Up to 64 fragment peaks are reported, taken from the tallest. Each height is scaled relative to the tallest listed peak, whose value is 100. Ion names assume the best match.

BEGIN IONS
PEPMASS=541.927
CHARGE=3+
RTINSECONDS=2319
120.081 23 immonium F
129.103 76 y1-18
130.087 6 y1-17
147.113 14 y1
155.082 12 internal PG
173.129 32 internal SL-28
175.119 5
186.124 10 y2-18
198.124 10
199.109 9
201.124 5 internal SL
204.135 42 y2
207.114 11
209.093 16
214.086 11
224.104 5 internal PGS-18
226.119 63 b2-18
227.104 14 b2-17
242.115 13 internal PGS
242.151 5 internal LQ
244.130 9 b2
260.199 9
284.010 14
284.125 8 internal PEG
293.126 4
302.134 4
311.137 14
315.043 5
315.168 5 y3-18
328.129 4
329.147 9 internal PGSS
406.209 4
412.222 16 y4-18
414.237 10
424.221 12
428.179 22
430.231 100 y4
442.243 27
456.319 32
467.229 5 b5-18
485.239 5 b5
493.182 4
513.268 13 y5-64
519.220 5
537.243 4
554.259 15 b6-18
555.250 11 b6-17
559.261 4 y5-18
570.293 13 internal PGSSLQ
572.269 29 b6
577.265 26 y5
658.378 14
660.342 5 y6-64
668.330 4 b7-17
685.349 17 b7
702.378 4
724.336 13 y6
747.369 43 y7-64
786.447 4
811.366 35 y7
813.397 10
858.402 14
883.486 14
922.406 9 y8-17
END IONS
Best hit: DKPGSSLQSFM[+15.9949]PEGK
Confidence: 0.99
Modified residues: oxidation on M11
Calculated monoisotopic mass: 1622.7610 Da
Matched intensity: 71%
Species: Homo sapiens

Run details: Origin (species): Homo sapiens. Enzymatic digestion was performed using trypsin. Frag. method: HCD.